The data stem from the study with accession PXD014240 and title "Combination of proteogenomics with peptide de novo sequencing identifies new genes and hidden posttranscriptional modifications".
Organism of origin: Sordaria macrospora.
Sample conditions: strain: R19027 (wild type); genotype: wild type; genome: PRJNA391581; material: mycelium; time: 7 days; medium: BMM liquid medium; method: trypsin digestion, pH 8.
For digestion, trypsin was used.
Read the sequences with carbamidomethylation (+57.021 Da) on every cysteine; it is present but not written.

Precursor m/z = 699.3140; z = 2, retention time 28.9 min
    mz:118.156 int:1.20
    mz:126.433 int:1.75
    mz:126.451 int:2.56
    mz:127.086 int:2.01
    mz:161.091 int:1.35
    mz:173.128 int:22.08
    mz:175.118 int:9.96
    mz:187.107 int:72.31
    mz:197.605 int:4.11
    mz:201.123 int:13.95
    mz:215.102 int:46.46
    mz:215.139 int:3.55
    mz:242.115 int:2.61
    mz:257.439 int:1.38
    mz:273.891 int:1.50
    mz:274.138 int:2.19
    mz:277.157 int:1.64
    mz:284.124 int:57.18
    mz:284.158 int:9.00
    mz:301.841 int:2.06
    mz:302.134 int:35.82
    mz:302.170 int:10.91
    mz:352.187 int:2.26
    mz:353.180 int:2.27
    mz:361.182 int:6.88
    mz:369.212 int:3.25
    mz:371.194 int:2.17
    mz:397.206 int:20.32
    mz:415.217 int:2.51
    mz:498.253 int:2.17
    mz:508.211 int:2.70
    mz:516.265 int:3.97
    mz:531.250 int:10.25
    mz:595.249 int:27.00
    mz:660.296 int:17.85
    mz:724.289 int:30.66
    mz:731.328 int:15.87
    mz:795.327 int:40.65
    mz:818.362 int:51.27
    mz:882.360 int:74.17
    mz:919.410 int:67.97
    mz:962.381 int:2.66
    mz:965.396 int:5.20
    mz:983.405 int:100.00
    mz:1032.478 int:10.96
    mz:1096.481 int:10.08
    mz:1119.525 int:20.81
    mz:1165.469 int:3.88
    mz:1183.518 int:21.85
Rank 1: DVSLTSAESM(ox)GER - secure, 99%
Modified residues: oxidation on M10
Molecular formula: C54H92N16O25S
Calculated monoisotopic mass: 1396.6140 Da
Matched intensity: 94%
Backbone bonds with an ion: 9 of 12
Protein match: Ras-GAP domain-containing protein (SMACR_02368, A0A8S8ZSU8)
Residues: 798-810
Protein's organism: Sordaria macrospora
Measured neutral mass: 1396.613 Da
Order not shown by the fragments: D1-V2, S9-M10, G11-E12
Peak labels:
- 175.118: y1
- 361.182: y3
- 595.249: y5
- 724.289: y6
- 795.327: y7
- 882.360: y8
- 983.405: y9
- 1096.481: y10
- 1183.518: y11
- 215.102: b2
- 302.134: b3
- 415.217: b4
- 516.265: b5
- 531.250: y5-CH4SO
- 660.296: y6-CH4SO
- 731.328: y7-CH4SO
- 818.362: y8-CH4SO
- 919.410: y9-CH4SO
- 965.396: y9-H2O
- 1119.525: y11-CH4SO
- 284.124: b3-H2O
- 397.206: b4-H2O
- 498.253: b5-H2O
- 187.107: a2
- 274.138: a3
- 173.128: int SL-CO
- 201.123: int SL
- 215.139: int LT
- 284.158: int SLT-H2O
- 302.170: int SLT